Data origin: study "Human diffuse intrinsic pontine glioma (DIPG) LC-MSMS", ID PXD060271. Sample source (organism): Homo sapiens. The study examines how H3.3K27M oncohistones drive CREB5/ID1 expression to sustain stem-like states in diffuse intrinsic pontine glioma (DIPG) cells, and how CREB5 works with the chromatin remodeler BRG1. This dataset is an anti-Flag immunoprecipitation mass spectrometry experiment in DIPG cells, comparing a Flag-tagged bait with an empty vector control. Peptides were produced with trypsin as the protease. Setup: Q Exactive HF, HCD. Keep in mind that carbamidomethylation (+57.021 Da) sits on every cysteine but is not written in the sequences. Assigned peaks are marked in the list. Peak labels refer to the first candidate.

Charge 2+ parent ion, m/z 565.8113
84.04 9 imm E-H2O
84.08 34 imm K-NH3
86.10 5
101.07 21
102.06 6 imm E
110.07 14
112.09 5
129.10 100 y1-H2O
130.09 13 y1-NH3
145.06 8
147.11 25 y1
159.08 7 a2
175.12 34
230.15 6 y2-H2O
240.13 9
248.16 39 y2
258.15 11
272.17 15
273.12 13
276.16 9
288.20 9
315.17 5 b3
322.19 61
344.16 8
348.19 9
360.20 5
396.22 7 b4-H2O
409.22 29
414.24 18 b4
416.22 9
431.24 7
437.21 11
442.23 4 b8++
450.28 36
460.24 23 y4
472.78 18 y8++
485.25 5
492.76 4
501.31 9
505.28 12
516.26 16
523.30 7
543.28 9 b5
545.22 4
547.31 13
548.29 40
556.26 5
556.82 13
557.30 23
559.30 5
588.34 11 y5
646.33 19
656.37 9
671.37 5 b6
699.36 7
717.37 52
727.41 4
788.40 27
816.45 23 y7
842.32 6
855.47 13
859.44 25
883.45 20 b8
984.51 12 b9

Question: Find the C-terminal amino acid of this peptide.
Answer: Lysine, symbol K.

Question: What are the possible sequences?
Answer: GEKVEKPDTK (prob. 99%)

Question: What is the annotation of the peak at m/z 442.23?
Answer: m/z 442.23 is due to b8++, that is, the first 8 residues (GEKVEKPD), charge 2+.

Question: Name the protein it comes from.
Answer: Large ribosomal subunit protein eL6 (RPL6, Q02878), residues 3 to 12.

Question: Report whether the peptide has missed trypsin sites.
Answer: Missed sites: 1, after K3.

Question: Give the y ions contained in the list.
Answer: y1, y2, y4, y5, y7 and y8.